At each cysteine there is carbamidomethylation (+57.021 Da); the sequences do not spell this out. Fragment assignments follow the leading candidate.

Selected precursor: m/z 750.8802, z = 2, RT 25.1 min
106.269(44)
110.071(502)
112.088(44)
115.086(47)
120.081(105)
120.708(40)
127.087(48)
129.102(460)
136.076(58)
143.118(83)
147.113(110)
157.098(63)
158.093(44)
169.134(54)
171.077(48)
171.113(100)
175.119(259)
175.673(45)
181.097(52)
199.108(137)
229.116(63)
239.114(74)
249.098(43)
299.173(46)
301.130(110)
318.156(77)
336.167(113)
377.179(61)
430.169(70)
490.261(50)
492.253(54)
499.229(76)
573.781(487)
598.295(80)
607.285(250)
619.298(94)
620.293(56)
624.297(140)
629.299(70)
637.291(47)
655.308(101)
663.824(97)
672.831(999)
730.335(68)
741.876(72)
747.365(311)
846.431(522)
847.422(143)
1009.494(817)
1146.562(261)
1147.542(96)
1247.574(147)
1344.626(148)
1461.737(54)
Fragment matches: 110.071 is immonium H; 112.088 is immonium R-17; 129.102 is a2; 136.076 is immonium Y; 157.098 is b2; 158.093 is y1-17; 171.113 is int. PT-28; 175.119 is y1; 181.097 is int. PT-18; 199.108 is int. PT; 239.114 is int. TH; 301.130 is int. HY; 318.156 is int. PTH-18; 336.167 is int. PTH; 377.179 is y3; 490.261 is y4; 492.253 is b5; 499.229 is int. PTHY; 573.781 is y9^2+; 598.295 is int. PTHYV; 619.298 is y5; 624.297 is y10^2+; 655.308 is b6; 663.824 is b12^2+; 672.831 is y11^2+; 730.335 is y6-17; 741.876 is parent-18^2+; 747.365 is y6; 846.431 is y7; 1009.494 is y8; 1146.562 is y9
Candidate: GVPTHYVQELSDR [secure]
Theoretical neutral mass: 1499.7369 Da | Explained intensity: 77% | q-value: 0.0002 | Source protein: Phosphoribosylaminoimidazole-succinocarboxamide synthase (purC, B0MBN9) | Protein positions: 65-77 | Organism: Anaerostipes caccae | Order not fixed by the main ion series: G1-V2, S11-D12

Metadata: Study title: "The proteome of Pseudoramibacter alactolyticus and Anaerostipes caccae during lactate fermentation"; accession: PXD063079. Species in the dataset: Anaerostipes caccae and Pseudoramibacter alactolyticus. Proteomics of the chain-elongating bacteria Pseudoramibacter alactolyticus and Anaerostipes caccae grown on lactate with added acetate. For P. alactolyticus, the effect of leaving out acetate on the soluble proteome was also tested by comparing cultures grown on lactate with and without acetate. Conditions of this sample: material: cells; time: mid-exponential phase. Protease used: trypsin. How were the spectra acquired? On Q Exactive, using HCD.